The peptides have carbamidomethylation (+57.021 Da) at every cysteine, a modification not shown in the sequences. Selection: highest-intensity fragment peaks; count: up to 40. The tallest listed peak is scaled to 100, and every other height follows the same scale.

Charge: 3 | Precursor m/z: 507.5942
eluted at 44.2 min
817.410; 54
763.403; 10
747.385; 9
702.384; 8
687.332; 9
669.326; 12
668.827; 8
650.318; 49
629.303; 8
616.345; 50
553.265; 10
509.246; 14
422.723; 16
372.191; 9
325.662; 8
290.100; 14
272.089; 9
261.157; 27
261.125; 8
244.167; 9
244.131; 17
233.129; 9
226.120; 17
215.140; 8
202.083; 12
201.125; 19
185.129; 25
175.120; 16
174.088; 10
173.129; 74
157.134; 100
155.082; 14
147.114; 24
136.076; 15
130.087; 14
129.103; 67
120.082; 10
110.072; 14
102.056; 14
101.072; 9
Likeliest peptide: ALNSEDKLPYENK
Certainty: almost certain, 99%
Other contenders: none in contention
Modified residues: none
Elemental formula: C66H105N17O24
Monoisotopic mass: 1519.7518 Da
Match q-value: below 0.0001
From protein: Non-histone chromosomal protein 6 (NHP6, Q9UVL1)
Protein positions: 59-71
Neutral mass: 1519.761 Da
Order not fixed by the main ion series: A1-L2, N3-K7, Y10-E11
Peak annotations: 147.114 (y1); 261.157 (y2); 553.265 (y4); 650.318 (y5); 325.662 (y5^2); 763.403 (y6); 668.827 (y11^2); 185.129 (b2); 129.103 (y1-H2O); 130.087 (y1-NH3); 244.131 (y2-NH3); 372.191 (y3-H2O); 157.134 (a2); 102.056 (imm E); 136.076 (imm Y); 669.326 (y11^2 13C)

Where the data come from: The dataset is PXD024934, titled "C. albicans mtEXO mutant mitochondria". Source species: Candida albicans. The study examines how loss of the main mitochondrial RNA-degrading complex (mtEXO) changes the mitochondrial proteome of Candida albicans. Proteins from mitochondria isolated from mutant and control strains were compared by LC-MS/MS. Recorded for this sample: material: isolated mitochondria; extract: FASP trypsin digest. Digestion protease: trypsin. Instrument: LTQ Orbitrap Elite, HCD.